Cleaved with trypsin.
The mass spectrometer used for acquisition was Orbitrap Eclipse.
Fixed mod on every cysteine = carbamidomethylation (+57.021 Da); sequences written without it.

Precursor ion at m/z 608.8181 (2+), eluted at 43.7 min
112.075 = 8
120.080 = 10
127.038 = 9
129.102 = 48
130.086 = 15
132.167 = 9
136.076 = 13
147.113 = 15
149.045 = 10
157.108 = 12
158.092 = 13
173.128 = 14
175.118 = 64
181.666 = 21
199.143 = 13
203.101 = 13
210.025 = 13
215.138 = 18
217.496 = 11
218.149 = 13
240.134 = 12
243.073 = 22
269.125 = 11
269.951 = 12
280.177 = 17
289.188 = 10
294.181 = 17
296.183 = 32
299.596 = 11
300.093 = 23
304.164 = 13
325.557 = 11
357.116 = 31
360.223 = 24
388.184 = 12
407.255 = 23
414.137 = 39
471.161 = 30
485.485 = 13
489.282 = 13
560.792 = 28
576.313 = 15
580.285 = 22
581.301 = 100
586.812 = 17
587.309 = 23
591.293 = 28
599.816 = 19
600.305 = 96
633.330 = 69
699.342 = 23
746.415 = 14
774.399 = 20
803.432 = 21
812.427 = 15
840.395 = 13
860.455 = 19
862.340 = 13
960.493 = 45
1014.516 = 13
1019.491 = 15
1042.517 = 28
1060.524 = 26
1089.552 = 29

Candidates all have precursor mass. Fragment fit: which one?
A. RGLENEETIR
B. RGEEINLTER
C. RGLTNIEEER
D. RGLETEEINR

Answer: B, RGEEINLTER.

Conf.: very strong
Assigned peaks: 175.118 y_1; 304.164 y_2; 1060.524 y_9; 699.342 b_6; 812.427 b_7; 1042.517 b_9; 157.108 y_1-H2O; 158.092 y_1-NH3; 388.184 y_3-NH3; 1014.516 a_9; 599.816 precursor-H2O^2; 600.305 precursor-NH3^2